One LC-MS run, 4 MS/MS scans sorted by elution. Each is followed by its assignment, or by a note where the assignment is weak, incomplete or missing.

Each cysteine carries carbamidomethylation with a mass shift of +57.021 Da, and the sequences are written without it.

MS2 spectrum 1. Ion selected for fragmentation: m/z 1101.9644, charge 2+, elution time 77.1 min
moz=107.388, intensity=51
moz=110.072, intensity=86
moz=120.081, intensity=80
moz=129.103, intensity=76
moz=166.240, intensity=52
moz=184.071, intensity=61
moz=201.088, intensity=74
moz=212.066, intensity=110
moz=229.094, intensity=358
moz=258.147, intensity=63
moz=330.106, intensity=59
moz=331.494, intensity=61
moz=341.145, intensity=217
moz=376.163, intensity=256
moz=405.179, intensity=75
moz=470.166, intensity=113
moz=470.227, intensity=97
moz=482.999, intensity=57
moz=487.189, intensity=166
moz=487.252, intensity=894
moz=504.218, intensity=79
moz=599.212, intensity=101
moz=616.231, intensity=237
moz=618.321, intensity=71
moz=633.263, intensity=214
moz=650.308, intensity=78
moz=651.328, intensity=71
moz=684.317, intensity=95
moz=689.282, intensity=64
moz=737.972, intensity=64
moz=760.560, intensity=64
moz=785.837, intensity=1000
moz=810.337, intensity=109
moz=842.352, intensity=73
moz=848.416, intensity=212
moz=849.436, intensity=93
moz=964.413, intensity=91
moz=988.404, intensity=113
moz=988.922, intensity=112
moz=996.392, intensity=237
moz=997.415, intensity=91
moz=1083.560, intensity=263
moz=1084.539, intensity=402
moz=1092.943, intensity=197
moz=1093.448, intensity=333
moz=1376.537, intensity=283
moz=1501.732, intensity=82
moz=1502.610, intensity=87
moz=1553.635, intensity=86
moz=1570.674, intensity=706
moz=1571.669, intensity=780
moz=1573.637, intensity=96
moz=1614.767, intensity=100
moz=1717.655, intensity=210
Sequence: NNFGAEPPHQN[Deamidated]GECYPNEK (80%) or NNFGAEPPHQ[Deamidated]NGECYPNEK (20%)
The fragments leave the site open.
Ion assignments under the best match:
487.252 y4
650.308 y5
810.337 y6
996.392 y8
1376.537 y11
1570.674 y13
785.837 y13 2+
229.094 b2
376.163 b3
504.218 b5
633.263 b6
964.413 b9
1553.635 b14
129.103 y1-H2O
258.147 y2-H2O
470.227 y4-NH3
212.066 b2-NH3
487.189 b5-NH3
616.231 b6-NH3
1092.943 precursor-H2O 2+
1093.448 precursor-NH3 2+
201.088 internal AE
341.145 internal PNE
405.179 internal FGAE
110.072 immonium H
120.081 immonium F
1571.669 y13 isotope

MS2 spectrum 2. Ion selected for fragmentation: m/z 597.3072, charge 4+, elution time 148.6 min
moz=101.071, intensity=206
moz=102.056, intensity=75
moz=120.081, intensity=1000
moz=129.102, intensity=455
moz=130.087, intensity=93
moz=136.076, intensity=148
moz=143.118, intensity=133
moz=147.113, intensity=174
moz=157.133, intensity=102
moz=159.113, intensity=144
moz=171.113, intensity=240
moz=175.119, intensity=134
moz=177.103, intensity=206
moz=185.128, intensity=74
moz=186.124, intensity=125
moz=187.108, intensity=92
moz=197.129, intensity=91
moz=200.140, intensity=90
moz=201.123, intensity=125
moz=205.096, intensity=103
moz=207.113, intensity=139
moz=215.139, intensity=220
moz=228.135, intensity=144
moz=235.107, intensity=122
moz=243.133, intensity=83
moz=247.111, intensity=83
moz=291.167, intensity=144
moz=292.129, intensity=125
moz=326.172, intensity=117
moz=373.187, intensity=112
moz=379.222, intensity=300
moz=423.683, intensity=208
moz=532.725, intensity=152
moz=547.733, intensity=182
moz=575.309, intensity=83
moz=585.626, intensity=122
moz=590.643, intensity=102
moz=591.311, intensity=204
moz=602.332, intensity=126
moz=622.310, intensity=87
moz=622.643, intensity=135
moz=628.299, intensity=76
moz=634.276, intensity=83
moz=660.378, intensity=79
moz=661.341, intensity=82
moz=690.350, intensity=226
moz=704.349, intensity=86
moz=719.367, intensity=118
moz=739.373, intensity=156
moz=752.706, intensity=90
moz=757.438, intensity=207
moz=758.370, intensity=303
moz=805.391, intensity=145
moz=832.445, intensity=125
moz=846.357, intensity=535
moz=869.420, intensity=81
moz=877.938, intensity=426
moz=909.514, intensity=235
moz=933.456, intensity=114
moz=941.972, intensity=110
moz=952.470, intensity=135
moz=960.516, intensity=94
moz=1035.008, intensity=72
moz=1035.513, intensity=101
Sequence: IGFSVQPDRLELGKPDNNDGSK (90%)
Ion assignments:
147.113 y1
291.167 y3
634.276 y6
846.357 y8
423.683 y8 2+
877.938 y16 2+
585.626 y16 3+
941.972 y17 2+
661.341 y18 3+
1035.008 y19 2+
690.350 y19 3+
739.373 y20 3+
758.370 y21 3+
171.113 b2
129.102 y1-H2O
130.087 y1-NH3
628.299 y12-H2O 2+
869.420 y16-NH3 2+
933.456 y17-NH3 2+
143.118 a2
159.113 internal SV-CO
177.103 internal GF-CO
186.124 internal GK
187.108 internal SV
200.140 internal VQ-CO
205.096 internal GF
207.113 internal FS-CO
215.139 internal LE-CO
228.135 internal VQ
235.107 internal FS
243.133 internal LE
292.129 internal GFS
101.071 immonium Q
102.056 immonium E
120.081 immonium F
1035.513 y19 2+ isotope

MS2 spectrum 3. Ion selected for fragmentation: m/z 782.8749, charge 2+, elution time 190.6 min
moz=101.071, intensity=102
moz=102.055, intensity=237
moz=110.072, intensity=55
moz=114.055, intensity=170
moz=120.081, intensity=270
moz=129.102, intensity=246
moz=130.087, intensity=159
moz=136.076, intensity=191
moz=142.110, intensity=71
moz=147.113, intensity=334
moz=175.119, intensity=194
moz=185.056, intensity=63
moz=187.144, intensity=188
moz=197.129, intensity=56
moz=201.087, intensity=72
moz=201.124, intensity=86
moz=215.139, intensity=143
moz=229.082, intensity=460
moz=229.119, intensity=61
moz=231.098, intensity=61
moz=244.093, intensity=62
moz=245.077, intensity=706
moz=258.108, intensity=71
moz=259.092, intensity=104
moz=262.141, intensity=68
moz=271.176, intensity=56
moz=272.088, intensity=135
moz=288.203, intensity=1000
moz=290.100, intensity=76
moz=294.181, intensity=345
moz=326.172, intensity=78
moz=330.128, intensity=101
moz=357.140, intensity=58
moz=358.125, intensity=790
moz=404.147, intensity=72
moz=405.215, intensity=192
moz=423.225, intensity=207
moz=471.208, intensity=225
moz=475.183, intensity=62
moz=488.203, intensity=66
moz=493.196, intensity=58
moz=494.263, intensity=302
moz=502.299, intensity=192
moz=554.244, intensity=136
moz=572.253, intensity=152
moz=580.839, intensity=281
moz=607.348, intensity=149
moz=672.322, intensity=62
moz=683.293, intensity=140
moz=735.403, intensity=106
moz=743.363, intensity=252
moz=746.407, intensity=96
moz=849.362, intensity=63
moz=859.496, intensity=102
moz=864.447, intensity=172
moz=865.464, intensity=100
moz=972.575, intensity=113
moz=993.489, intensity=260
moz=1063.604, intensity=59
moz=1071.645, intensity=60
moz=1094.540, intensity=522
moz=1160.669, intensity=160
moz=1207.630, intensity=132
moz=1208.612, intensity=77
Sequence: [Carbamyl]-ADQLTEEQIAEFK (90%)
Ion assignments:
147.113 y1
294.181 y2
423.225 y3
494.263 y4
607.348 y5
735.403 y6
864.447 y7
993.489 y8
1094.540 y9
1207.630 y10
129.102 y1-H2O
130.087 y1-NH3
405.215 y3-H2O
488.203 internal TEEQ
101.071 immonium Q
102.055 immonium E
120.081 immonium F

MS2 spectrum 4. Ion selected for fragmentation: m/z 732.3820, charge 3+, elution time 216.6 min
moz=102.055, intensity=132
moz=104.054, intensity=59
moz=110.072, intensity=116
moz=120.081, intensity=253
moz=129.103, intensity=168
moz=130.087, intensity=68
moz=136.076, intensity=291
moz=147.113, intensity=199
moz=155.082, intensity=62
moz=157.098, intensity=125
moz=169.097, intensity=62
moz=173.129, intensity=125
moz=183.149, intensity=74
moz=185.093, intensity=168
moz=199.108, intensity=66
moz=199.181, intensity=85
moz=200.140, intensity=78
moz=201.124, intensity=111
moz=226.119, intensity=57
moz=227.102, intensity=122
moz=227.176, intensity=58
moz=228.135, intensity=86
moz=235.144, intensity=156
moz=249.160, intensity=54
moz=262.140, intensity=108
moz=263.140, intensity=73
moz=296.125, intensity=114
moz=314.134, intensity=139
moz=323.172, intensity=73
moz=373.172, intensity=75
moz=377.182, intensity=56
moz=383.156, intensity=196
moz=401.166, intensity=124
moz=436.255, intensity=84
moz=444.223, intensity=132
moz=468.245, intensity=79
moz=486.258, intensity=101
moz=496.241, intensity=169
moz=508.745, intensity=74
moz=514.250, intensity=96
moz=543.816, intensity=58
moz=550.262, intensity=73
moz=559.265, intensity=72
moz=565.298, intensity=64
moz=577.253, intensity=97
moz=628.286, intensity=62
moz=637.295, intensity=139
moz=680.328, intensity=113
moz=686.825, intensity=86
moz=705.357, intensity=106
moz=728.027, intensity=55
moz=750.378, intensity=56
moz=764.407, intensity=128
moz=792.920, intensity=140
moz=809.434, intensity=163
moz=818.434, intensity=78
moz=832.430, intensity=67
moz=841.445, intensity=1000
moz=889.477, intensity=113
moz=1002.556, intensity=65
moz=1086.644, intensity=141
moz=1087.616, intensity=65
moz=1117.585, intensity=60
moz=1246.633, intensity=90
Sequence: SPESLPGPALEDIAIKWEDK (99%)
Ion assignments:
147.113 y1
262.140 y2
577.253 y4
705.357 y5
818.434 y6
889.477 y7
1002.556 y8
1117.585 y9
1246.633 y10
764.407 y13 2+
792.920 y14 2+
841.445 y15 2+
185.093 b2
314.134 b3
401.166 b4
514.250 b5
129.103 y1-H2O
130.087 y1-NH3
373.172 y3-H2O
832.430 y15-H2O 2+
296.125 b3-H2O
383.156 b4-H2O
496.241 b5-H2O
157.098 a2
486.258 a5
155.082 internal PG
169.097 internal PA
173.129 internal SL-CO
199.108 internal PE-CO
201.124 internal SL
226.119 internal GPA
227.102 internal PE
323.172 internal PGPA
436.255 internal PGPAL
444.223 internal KWE
565.298 internal PGPALE
102.055 immonium E

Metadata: The sample was prepared from Homo sapiens. The protease here was trypsin. Fragment ions were generated by HCD.